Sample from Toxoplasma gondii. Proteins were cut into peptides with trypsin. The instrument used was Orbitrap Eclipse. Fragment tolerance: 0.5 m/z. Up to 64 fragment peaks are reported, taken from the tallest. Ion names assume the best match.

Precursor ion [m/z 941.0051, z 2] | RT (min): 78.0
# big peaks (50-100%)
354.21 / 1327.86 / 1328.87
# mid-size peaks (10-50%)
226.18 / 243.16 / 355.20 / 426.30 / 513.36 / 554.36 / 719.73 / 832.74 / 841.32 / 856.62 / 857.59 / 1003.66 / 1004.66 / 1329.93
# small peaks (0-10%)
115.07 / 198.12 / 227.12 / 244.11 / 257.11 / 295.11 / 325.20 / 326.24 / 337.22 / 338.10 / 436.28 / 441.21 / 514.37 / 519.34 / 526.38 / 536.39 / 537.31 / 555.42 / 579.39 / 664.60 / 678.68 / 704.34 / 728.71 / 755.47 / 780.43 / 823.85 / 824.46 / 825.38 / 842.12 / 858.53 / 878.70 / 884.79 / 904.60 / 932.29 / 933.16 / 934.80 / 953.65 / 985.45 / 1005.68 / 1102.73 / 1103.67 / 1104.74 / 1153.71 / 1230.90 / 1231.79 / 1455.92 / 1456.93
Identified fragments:
1328.87	y12 iso1
1327.86	y12
856.62	y8
841.32	y15(2+)
1003.66	y9
857.59	y8 iso1
1004.66	y9 iso1
513.36	y5
719.73	y13-18(2+)
426.30	b4 or y4
554.36	b5
1102.73	y10
1455.92	y13 or b13
664.60	y12(2+)
536.39	b5-18
1103.67	y10 iso1
555.42	b5 iso1
932.29	parent-18(2+)
884.79	y16(2+)
878.70	b8
1230.90	y11
526.38	a5
514.37	y5 iso1
Suggested sequence: LSPQQPQVFPFVSPGPR
Confidence: 0.99
Lower-ranked matches: nothing close
Monoisotopic mass: 1879.9945 Da
Matched intensity: 59%
Observed mass: 1879.996 Da
Order not shown by the fragments: P3-Q5, P10-V12, S13-R17